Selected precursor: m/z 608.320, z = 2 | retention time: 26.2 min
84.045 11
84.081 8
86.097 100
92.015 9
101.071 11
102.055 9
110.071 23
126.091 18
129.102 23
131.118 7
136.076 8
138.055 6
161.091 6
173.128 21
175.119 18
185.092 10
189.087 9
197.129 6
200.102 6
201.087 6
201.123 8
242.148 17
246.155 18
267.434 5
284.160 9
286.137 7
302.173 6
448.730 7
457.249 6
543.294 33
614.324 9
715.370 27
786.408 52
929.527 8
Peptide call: TSLQATAPAEAR
ID confidence: 99%
Lower-ranked matches: -
Matched intensity: 73%
Bond coverage: 8 of 11
Protein match: AP-4 complex subunit epsilon-1 C-terminal domain-containing protein (PANT1444_LOCUS18198, A0A7S0HYH6)
Position in protein: 119-130
Organism: Phaeocystis antarctica
Observed mass: 1214.625 Da
Stretches of unproven order: T1-S2, P8-E10
Annotated peaks:
  175.119 y_1
  246.155 y_2
  543.294 y_5
  614.324 y_6
  715.370 y_7
  786.408 y_8
  189.087 b_2
  302.173 b_3
  448.730 y_9-18(2+)
  284.160 b_3-18
  161.091 a_2
  173.128 internal-SL-28
  200.102 internal-QA
  201.087 internal-AE
  201.123 internal-SL
  242.148 internal-LQ
  84.045 E-18 immonium
  86.097 L/I immonium
  101.071 Q immonium
  102.055 E immonium

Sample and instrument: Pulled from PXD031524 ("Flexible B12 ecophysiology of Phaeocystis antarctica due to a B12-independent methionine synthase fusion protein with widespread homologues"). Organism(s): Phaeocystis antarctica. Enzymatic digestion was performed using trypsin. The mass spectrometer used for acquisition was Q Exactive.